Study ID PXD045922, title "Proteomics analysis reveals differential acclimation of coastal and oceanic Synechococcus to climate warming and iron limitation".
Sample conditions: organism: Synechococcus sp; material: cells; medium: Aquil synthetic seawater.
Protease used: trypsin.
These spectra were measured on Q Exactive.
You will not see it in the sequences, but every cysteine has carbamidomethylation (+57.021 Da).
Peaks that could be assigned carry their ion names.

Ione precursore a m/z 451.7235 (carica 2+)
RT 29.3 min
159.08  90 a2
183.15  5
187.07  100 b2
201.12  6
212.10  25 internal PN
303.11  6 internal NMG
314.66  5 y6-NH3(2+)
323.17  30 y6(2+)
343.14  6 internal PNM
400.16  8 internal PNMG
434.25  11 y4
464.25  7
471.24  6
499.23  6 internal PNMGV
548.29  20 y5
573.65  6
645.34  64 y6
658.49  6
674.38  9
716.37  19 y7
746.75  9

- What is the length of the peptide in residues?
  9 amino acid residues.

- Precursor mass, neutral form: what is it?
  The value is 901.432 Da, the product of (m/z − 1.00728) and 2.

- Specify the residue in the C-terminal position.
  Residue: lysine (K).

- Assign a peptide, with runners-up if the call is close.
  DAAPNMGVK
Probability: 99%

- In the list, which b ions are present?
  b2.

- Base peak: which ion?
  The annotation at m/z 187.07 is b2, which stands for the first 2 residues (DA), charge 1+.

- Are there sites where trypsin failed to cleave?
  It has none.

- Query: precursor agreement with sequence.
  Calculated m/z 451.7237 implies an error of -0.3 ppm.